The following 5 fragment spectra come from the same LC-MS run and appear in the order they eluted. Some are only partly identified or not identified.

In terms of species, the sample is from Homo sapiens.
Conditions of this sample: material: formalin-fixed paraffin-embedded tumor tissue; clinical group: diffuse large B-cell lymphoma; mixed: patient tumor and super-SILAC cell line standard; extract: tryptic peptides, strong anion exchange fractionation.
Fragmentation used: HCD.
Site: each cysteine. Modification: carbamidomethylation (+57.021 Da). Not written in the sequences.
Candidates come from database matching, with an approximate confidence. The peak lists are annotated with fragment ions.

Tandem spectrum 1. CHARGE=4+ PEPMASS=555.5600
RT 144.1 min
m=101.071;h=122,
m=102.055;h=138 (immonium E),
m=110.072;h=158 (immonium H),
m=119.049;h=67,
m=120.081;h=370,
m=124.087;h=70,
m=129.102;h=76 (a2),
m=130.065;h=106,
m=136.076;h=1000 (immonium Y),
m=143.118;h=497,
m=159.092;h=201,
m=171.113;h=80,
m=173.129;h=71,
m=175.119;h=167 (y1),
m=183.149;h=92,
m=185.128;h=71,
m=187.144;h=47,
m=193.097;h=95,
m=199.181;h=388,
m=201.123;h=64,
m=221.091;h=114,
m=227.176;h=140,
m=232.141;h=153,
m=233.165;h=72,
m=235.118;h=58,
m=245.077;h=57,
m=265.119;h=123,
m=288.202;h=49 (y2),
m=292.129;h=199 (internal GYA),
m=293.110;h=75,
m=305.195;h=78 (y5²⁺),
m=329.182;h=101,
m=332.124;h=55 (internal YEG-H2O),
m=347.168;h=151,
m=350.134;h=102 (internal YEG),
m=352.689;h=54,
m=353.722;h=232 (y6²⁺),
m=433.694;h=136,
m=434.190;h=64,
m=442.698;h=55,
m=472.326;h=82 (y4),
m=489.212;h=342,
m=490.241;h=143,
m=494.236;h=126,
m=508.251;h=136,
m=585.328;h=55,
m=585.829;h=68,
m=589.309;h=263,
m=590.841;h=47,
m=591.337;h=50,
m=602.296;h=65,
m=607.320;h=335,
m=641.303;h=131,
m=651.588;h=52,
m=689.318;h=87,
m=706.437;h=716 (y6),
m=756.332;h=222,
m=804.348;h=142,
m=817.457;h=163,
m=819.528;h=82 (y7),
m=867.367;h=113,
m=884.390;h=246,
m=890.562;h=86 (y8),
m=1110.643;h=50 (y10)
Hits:
  GVTHIVPIYEGYALPHAILR: 0.90
Cleavages seen: 8 of 19
From protein: Beta-actin-like protein 2 (ACTBL2, Q562R1)

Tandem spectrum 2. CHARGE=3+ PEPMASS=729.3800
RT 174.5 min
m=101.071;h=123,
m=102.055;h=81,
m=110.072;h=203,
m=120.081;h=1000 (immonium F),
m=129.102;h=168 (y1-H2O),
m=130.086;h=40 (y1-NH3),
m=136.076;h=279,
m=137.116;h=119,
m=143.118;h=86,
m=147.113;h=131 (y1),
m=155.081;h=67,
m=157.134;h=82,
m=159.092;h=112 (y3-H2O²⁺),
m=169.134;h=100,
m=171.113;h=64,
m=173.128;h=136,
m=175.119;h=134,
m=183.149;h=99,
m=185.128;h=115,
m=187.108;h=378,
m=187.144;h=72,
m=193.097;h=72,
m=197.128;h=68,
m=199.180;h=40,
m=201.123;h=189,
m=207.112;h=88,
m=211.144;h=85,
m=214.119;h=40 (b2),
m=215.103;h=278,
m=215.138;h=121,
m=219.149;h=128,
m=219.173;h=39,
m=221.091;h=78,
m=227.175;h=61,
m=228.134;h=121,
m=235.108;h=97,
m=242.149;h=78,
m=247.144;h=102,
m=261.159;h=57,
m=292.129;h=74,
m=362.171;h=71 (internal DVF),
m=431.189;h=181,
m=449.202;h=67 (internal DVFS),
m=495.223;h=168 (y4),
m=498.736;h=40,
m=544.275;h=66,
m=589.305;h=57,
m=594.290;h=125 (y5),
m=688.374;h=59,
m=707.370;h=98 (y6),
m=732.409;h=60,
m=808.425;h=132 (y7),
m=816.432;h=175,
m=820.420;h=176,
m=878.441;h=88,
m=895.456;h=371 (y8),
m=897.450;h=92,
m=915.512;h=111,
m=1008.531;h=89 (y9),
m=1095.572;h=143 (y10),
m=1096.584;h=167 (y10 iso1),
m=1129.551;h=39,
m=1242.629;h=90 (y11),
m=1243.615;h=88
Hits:
  [Carbamyl]-GLSVSSRDVFSISTLVCSTK: 0.99
Cleavages seen: 10 of 19
From protein: Dedicator of cytokinesis protein 2 (DOCK2, Q92608)

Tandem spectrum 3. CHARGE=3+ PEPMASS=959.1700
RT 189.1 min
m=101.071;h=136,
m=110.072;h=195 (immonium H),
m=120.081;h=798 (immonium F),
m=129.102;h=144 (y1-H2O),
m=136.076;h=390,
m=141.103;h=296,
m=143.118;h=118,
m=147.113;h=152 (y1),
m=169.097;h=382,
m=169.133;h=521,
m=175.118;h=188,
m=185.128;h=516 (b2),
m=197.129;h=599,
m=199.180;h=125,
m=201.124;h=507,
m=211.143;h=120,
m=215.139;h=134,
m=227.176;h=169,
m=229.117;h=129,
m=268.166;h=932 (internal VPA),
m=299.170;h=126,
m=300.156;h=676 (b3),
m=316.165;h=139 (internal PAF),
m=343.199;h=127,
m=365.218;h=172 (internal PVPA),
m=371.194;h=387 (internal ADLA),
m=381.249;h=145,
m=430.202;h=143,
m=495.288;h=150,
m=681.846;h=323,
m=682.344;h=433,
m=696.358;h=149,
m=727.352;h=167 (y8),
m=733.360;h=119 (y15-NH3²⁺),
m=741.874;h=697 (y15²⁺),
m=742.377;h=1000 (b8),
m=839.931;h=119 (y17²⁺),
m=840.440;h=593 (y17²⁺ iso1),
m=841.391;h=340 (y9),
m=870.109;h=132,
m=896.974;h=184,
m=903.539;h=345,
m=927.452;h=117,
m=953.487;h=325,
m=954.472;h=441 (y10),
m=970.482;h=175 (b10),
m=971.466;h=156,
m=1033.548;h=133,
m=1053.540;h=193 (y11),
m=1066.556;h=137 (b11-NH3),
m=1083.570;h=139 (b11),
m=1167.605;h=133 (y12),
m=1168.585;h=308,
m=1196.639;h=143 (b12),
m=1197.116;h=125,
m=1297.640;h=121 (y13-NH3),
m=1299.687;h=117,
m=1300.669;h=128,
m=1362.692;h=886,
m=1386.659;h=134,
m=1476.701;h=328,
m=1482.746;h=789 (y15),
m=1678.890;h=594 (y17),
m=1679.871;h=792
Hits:
  IADLAGNSEVILPVPAFNVINGGSHAGNK via the M+1 peak: 0.75
  IADLAGNSEVILPVPAFN[Deamidated]VINGGSHAGNK: 0.05
From protein: Alpha-enolase (ENO1, P06733)

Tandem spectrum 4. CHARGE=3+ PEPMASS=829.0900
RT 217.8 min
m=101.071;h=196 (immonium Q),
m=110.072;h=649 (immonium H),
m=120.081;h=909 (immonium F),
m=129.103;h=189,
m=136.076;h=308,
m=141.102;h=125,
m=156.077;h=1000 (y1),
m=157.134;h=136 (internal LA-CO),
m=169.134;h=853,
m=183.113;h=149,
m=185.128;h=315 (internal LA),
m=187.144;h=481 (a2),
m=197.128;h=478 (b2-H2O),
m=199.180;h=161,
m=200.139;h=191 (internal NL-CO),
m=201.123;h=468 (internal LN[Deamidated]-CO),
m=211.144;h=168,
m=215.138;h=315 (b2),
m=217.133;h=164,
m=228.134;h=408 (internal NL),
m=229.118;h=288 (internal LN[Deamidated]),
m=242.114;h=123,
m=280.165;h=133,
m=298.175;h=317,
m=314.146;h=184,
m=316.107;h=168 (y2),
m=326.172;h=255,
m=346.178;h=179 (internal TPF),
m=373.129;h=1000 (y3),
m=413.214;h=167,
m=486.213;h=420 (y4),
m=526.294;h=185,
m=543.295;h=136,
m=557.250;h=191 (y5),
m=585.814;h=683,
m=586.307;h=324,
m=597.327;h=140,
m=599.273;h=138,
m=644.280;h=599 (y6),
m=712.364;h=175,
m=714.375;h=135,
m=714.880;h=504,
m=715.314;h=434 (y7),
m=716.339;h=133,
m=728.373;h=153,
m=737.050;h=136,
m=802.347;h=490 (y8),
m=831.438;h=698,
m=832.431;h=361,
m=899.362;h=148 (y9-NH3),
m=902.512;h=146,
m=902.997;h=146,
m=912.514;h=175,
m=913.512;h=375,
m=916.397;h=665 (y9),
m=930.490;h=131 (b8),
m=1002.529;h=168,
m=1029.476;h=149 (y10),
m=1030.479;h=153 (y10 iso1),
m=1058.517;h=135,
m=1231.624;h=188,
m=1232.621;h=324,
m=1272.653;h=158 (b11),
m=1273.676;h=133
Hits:
  LTPFTIQENLN[Deamidated]LALNSASAIGCH: 0.45
  LTPFTIQENLNLALNSASAIGCH via the M+1 peak: 0.35
  LTPFTIQEN[Deamidated]LNLALNSASAIGCH: 0.15
From protein: Plastin-2 (LCP1, P13796)

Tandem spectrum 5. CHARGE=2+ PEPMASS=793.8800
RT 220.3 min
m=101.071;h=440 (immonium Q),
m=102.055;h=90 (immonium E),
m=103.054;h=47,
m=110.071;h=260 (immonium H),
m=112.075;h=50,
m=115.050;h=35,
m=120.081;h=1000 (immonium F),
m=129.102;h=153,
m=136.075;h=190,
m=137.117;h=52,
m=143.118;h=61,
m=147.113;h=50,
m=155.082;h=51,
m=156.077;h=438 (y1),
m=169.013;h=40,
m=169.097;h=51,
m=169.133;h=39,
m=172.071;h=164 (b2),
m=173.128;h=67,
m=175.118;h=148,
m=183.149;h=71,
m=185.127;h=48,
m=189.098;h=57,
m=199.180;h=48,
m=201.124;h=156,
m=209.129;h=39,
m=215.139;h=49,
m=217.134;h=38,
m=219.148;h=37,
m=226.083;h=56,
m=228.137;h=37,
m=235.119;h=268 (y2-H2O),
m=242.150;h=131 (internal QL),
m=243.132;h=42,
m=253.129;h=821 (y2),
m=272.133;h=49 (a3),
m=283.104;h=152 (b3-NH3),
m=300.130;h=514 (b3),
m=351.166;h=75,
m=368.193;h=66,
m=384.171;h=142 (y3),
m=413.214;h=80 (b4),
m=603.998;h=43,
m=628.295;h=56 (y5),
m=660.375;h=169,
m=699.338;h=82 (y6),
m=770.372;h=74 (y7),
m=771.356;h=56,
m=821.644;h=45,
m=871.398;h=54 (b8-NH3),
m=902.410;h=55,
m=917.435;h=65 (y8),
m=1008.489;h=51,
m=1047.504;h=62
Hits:
  GNQLQEFAAMLMPH: 0.99
Cleavages seen: 10 of 13
From protein: COP9 signalosome complex subunit 4 (COPS4, Q9BT78)